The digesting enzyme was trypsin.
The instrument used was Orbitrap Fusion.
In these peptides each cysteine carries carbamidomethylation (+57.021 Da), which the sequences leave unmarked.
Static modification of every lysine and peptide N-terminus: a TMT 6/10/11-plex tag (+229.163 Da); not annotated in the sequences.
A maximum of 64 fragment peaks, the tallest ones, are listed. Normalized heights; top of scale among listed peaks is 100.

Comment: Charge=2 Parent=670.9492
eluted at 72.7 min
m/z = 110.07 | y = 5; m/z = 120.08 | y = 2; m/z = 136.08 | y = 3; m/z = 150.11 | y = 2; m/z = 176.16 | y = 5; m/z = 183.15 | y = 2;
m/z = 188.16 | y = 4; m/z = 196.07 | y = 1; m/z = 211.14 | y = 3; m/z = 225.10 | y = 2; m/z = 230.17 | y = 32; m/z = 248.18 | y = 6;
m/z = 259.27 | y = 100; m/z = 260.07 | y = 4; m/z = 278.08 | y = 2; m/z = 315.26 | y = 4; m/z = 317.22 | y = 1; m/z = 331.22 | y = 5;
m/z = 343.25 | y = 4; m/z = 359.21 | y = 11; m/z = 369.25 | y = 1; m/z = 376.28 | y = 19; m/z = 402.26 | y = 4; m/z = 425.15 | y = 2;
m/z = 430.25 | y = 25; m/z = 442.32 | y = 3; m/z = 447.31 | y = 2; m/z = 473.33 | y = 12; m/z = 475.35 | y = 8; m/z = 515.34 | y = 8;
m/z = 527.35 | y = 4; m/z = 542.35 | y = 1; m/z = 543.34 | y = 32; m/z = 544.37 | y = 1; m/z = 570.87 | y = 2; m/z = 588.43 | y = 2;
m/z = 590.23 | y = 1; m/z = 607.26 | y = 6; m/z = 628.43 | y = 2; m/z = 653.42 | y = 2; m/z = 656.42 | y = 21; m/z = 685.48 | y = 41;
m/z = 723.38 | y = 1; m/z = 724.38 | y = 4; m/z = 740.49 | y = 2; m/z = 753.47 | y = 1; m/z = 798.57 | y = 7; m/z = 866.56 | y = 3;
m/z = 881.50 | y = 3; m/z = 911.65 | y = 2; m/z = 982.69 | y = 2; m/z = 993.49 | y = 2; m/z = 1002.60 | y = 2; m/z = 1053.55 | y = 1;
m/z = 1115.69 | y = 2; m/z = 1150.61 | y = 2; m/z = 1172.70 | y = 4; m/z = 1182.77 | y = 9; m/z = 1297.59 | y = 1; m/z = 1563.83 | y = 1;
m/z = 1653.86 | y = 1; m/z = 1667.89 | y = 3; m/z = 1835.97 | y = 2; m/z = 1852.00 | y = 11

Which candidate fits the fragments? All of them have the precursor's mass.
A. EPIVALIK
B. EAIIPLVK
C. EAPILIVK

Chosen: B (EAIIPLVK). Ion types: b and y; matched: 3 for A, 13 for B and 9 for C.

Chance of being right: 99%
Annotation: 685.48 [y4] | 543.34 [b3] | 230.17 [intact tag] | 430.25 [b2] | 656.42 [b4] | 376.28 [y1] | 359.21 [b1] | 515.34 [a3] | 475.35 [y2] | 798.57 [y5] | 331.22 [a1] | 402.26 [a2] | 211.14 [int. IP] | 866.56 [b6] | 628.43 [a4] | 588.43 [y3] | 982.69 [y7] | 183.15 [int. IP-28] | 911.65 [y6] | 753.47 [b5]